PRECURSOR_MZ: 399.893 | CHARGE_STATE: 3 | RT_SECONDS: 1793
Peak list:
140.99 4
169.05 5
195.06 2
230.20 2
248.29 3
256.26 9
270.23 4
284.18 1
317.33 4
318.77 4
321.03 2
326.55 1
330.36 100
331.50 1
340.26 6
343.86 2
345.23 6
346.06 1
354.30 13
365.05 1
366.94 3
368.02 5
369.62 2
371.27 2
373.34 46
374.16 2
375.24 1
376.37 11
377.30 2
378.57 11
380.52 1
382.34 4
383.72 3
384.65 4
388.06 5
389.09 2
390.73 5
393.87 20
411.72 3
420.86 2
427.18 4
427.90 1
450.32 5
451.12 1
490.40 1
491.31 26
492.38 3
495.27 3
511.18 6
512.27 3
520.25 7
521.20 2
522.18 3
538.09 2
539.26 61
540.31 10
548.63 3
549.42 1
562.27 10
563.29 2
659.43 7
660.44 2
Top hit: [TMT6plex]-DGHPADK[TMT6plex]
Est. probability: 0.98
PTMs: a TMT 6/10/11-plex tag on the N-terminus and a TMT 6/10/11-plex tag on K7
Intensity explained: 60%
Bond coverage: 5 of 6
Precursor neutral mass: 1196.657 Da
Order not shown by the fragments: G2-H3
Interpreted peaks: y1 (376.37) | y2 (491.31) | y3 (562.27) | y4 (659.43) | y4^2 (330.36) | b1 (345.23) | b3 (539.26) | b4^2 (318.77) | b5^2 (354.30) | b6^2 (411.72) | parent-H2O^3 (393.87) | y1+i (377.30) | y2+i (492.38) | b3+i (540.31) | y3+i (563.29) | y4+i (660.44)

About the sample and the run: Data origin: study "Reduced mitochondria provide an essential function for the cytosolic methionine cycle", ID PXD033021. Organism(s): Paratrimastix pyriformis. Conditions of this sample: material: cells; tmt channels: differential centrifugation subcellular fractions (LOPIT). enzyme=trypsin. The instrument was Orbitrap Fusion, and the fragmentation method was CID. Fragments were measured at unit resolution, so match them within 0.5 m/z.